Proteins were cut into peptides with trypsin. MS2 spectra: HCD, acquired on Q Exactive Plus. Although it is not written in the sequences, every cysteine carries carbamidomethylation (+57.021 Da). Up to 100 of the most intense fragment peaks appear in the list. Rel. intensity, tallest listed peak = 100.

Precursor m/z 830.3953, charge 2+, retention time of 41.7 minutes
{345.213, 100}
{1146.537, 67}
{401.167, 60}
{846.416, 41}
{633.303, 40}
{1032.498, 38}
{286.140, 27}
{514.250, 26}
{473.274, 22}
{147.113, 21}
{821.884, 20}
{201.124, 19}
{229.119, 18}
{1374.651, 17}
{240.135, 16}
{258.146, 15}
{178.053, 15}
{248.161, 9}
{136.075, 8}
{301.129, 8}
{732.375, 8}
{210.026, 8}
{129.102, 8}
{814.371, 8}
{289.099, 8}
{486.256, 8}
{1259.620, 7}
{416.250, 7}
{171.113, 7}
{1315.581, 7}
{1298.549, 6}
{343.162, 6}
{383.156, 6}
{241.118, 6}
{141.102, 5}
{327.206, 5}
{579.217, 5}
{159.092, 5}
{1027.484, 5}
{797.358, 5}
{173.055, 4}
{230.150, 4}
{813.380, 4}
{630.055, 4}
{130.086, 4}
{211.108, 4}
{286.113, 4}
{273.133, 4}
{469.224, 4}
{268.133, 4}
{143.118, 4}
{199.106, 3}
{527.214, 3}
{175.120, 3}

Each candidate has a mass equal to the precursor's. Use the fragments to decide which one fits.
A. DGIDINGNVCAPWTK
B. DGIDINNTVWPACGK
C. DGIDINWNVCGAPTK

Select C (DGIDINWNVCGAPTK). b and y ions with a match: 10 for A, 9 for B and 19 for C.

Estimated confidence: firm
Ions assigned:
m/z 147.113: y1
m/z 248.161: y2
m/z 345.213: y3
m/z 416.250: y4
m/z 473.274: y5
m/z 633.303: y6
m/z 732.375: y7
m/z 846.416: y8
m/z 1032.498: y9
m/z 1146.537: y10
m/z 1259.620: y11
m/z 1374.651: y12
m/z 173.055: b2
m/z 286.140: b3
m/z 401.167: b4
m/z 514.250: b5
m/z 814.371: b7
m/z 1027.484: b9
m/z 1315.581: b12
m/z 129.102: y1-H2O
m/z 130.086: y1-NH3
m/z 230.150: y2-H2O
m/z 327.206: y3-H2O
m/z 383.156: b4-H2O
m/z 1298.549: b12-NH3
m/z 258.146: a3
m/z 486.256: a5
m/z 821.884: precursor-NH3^2
m/z 143.118: internal GI-CO
m/z 171.113: internal GI
m/z 199.106: internal PT
m/z 201.124: internal ID-CO
m/z 229.119: internal ID
m/z 273.133: internal NW-CO
m/z 289.099: internal CGA
m/z 301.129: internal NW
m/z 343.162: internal DIN
m/z 159.092: imm(W)